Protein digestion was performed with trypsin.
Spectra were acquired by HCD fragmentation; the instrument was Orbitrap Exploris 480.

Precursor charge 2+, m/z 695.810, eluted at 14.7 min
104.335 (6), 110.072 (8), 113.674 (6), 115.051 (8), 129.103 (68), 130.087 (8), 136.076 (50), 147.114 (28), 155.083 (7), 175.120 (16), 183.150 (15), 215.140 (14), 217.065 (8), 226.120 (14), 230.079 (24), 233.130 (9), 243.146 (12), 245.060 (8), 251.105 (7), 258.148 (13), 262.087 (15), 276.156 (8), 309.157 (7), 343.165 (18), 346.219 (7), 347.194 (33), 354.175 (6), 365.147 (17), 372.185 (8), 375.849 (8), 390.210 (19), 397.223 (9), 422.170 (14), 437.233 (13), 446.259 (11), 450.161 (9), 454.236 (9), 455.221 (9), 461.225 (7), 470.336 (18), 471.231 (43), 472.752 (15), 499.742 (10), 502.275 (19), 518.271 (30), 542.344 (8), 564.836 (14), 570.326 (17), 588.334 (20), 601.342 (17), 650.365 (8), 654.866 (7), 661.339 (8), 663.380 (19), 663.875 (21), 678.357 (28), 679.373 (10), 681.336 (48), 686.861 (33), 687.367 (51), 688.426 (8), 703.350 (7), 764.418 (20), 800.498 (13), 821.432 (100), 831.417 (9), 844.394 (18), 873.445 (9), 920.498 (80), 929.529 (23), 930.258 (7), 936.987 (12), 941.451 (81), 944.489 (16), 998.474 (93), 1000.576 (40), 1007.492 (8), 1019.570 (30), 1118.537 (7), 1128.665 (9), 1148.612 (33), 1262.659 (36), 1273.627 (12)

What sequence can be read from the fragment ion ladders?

For precursor m/z 695.810 and charge 2+: neutral mass 1389.605 Da.

From a start of water plus a proton (19.018), the y ions read from the C-terminal end:
y1 175.120: +156.102 = R
y3 390.210: +215.090 = tentatively N + T, or Q + S, order unknown
y4 518.271: +128.061 = Q
y5 681.336: +163.065 = Y
y6 844.394: +163.058 = Y
y7 941.451: +97.057 = P
y8 998.474: +57.023 = G
How far from the last y ion to MH+? 392.14 = an unread stretch

b ladder, starting at 1.007 for a proton, read from the N-terminus:
b(n) 115.051: +114.044 = maybe N, or G + G
b(n) 230.079: +115.028 = D
b(n) 450.161: +220.082 = tentatively G + Y, order unknown

From b 230.079, y 998.474 and the neutral mass: 163.07 = Y

Combined: [114.044]DYGPYYQ[215.090]R. These steps give only the mass of each gap.

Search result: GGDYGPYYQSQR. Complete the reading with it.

GG weighs 114.043, for the gap of 114.044.
SQ weighs 215.091, for the gap of 215.090.
Whole peptide: calculated 1389.595 Da, measured 1389.605.

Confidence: firm
Fragment assignments: 115.051 (b2) | 136.076 (imm. Y) | 175.120 (y1) | 230.079 (b3) | 390.210 (y3) | 422.170 (a5) | 450.161 (b5) | 471.231 (y7 2+) | 499.742 (y8 2+) | 518.271 (y4) | 681.336 (y5) | 844.394 (y6) | 941.451 (y7) | 998.474 (y8)
Apparently also in the isolation window: M[Oxidation]NKAELVAAVAEK, 2+, precursor 695.38. Ions: 147.114 (y1) | 262.087 (b2) | 276.156 (y2) | 347.194 (y3) | 446.259 (y4) | 588.334 (y6) | 703.350 (b6) | 929.529 (y9) | 944.489 (b9) | 1000.576 (y10) | 1128.665 (y11)